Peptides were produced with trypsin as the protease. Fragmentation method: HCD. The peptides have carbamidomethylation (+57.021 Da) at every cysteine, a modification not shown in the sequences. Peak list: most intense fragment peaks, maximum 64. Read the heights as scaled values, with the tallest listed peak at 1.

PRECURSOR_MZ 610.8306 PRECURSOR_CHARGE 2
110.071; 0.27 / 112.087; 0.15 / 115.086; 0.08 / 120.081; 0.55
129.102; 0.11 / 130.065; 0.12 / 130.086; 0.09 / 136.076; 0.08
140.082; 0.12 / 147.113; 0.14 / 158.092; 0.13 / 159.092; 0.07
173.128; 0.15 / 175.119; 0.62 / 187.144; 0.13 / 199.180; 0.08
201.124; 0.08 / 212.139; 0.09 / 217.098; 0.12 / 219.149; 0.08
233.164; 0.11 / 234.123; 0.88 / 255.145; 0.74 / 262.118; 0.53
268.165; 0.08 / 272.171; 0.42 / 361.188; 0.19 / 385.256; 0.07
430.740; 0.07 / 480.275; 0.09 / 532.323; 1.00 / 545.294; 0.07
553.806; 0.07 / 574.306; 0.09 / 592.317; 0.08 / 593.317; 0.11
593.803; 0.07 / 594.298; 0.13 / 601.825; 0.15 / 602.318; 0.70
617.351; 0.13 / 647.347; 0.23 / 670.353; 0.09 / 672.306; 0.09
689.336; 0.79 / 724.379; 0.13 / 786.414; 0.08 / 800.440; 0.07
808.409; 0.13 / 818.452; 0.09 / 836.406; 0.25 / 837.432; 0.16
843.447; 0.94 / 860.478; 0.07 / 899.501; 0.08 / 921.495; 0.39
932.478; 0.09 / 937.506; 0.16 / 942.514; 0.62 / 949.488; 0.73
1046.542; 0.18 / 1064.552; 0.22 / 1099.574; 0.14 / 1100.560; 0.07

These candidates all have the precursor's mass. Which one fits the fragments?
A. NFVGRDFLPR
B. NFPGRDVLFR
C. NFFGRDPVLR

A
Match counts for b and y ions: 16 for A, 5 for B and 5 for C.

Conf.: secure, 99%
Marked peaks:
112.09,immonium R-NH3
120.08,immonium F
158.09,y1-NH3
175.12,y1
234.12,a2
255.15,y2-NH3
262.12,b2
272.17,y2
361.19,b3
385.26,y3
430.74,y7++
480.28,y8++
532.32,y4
545.29,y9-NH3++
553.81,y9++
574.31,b5
601.83,precursor-H2O++
602.32,precursor-NH3++
647.35,y5
672.31,b6-NH3
689.34,b6
808.41,a7
836.41,b7
843.45,y7-NH3
860.48,y7
921.50,a8
942.51,y8-NH3
949.49,b8
1046.54,b9